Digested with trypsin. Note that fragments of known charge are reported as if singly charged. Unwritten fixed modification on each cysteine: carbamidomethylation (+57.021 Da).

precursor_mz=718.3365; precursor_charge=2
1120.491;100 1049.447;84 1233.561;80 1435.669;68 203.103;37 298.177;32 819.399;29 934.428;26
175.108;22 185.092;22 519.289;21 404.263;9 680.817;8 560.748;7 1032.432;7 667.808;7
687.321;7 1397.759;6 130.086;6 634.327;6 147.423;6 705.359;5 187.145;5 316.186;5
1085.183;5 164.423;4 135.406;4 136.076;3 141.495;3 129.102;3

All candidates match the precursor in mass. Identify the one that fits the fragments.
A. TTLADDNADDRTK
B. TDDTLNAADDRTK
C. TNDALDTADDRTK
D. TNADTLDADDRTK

Best fit: A

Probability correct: 99%
Annotated peaks:
129.10	y1-H2O
130.09	y1-NH3
175.11	a2
185.09	b2-H2O
203.10	b2
298.18	b3-H2O
316.19	b3
404.26	y3
519.29	y4
560.75	y10++
634.33	y5
667.81	y12++
705.36	y6
819.40	y7
934.43	y8
1032.43	y9-NH3
1049.45	y9
1120.49	y10
1233.56	y11
1435.67	p